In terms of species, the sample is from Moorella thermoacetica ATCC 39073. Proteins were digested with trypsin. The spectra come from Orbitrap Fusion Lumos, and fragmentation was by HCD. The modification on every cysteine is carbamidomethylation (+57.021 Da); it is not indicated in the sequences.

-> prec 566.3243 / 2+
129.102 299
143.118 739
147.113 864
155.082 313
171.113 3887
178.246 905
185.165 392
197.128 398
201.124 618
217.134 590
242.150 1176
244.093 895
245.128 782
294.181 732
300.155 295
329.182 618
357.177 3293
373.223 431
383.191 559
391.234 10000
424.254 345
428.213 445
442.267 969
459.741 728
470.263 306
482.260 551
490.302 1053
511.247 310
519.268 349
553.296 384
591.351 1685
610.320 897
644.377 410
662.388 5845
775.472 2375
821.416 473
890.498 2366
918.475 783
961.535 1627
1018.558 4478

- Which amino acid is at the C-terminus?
  Lysine (K)

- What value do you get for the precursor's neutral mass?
  That works out to 1130.634 Da: (m/z − 1.00728) × 2.

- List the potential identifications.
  {"LGADIATVPFK": "99%"}

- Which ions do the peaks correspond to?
  y1-18 129.102, a2 143.118, y1 147.113, b2 171.113, VP internal 197.128, TV internal 201.124, PF-28 internal 217.134, b3 242.150, GAD internal 244.093, PF internal 245.128, y2 294.181, ADI internal 300.155, a4 329.182, b4 357.177, y3-18 373.223, y3 391.234, a5 442.267, b5 470.263, y4 490.302, y5 591.351, y6-18 644.377, y6 662.388, y7 775.472, y8 890.498, y9 961.535, y10 1018.558

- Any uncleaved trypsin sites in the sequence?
  Missed sites: 0.